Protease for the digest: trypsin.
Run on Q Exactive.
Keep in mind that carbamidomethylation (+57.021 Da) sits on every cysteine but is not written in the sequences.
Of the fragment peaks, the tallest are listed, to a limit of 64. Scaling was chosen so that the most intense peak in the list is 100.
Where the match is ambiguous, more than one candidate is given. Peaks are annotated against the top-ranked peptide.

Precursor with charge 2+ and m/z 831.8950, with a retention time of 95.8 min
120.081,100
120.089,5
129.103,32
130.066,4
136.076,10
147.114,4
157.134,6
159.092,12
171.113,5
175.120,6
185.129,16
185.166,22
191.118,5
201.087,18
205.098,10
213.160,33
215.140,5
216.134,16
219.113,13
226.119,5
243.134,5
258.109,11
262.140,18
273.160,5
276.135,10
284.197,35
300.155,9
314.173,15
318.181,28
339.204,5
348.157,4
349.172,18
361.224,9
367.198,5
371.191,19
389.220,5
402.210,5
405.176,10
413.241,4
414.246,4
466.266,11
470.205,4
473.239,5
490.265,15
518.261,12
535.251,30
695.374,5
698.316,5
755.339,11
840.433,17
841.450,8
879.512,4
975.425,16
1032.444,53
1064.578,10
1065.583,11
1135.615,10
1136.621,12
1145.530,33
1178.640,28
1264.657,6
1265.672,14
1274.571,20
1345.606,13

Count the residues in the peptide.
Peptide length = 15 residues.

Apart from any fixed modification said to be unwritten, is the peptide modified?
No, none.

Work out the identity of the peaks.
262.14 y2
349.17 y3
535.25 y4
698.32 y5
755.34 y6
975.43 y8
1032.44 y9
1145.53 y10
1274.57 y11
1345.61 y12
171.11 b2
318.18 b3
389.22 b4
518.26 b5
361.22 a4
490.27 a5
191.12 int FA-28
201.09 int AE
205.10 int GF
215.14 int EL-28
216.13 int SK
219.11 int FA
243.13 int EL
276.14 int GFA
300.16 int ELG
314.17 int AEL
348.16 int FAE
371.19 int AELG
405.18 int GFAE
120.08 Imm-F
136.08 Imm-Y
159.09 Imm-W

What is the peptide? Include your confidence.
LGFAELGGYGYWSKD (0.99)

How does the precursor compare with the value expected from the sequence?
Calculated m/z: 831.8936; error: +1.7 ppm.

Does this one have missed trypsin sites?
Uncut after K14; total 1.